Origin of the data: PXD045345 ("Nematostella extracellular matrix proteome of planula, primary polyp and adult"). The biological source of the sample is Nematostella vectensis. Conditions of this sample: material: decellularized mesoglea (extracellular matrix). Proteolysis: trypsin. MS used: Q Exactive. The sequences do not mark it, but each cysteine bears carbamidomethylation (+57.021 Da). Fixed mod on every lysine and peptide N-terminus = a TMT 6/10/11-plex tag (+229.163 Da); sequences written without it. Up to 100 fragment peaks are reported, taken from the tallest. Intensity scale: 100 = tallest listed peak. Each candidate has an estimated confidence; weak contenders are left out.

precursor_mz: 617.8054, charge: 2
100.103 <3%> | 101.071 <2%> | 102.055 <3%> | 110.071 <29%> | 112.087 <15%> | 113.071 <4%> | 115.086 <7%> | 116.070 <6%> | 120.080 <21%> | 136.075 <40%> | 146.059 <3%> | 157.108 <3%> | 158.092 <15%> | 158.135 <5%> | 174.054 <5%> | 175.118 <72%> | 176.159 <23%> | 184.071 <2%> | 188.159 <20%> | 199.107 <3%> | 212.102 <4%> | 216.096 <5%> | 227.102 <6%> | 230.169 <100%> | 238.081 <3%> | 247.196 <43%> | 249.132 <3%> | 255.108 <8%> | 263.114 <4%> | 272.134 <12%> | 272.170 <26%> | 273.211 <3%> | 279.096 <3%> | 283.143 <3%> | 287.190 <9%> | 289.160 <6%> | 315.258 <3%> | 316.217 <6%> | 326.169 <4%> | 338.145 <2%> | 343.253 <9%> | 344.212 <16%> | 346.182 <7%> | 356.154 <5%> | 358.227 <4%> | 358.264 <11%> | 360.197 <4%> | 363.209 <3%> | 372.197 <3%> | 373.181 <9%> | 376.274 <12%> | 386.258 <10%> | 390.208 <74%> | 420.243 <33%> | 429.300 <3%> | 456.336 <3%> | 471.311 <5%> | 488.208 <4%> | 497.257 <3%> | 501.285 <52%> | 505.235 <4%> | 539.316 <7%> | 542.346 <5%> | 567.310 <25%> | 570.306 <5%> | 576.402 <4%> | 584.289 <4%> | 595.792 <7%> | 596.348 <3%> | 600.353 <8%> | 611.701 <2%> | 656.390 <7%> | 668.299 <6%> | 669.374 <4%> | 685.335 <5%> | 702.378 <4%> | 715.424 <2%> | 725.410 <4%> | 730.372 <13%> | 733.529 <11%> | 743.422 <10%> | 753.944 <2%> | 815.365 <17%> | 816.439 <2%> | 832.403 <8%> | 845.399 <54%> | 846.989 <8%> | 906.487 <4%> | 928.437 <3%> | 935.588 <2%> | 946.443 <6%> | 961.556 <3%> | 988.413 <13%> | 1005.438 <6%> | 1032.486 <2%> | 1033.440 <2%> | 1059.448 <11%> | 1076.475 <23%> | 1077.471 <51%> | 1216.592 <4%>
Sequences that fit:
#1 W(+3.99)FYDTNR, probability 0.90
PTMs: oxidation to kynurenine on W1
Monoisotopic mass: 1233.5981 Da
Precursor mass error: -1.5 ppm
Share of listed intensity explained: 47%
Backbone bonds with an ion: 6 of 6
Protein match: BPTI/Kunitz inhibitor domain-containing protein (NEMVEDRAFT_v1g19764, A7S7B9)
Organism: Nematostella vectensis
Neutral mass: 1233.596 Da
Peak labels:
230.169 tag ion
390.208 y3
175.118 y1
845.399 b4
136.075 imm(Y)
420.243 b1
567.310 b2
120.080 imm(F)
815.365 y6
112.087 imm(R-NH3)
158.092 y1-NH3
730.372 b3
272.134 y2-NH3
373.181 y3-NH3
539.316 a2
289.160 y2
668.299 y5
946.443 b5
702.378 a3
505.235 y4
488.208 y4-NH3
157.108 y1-H2O
372.197 y3-H2O
928.437 b5-H2O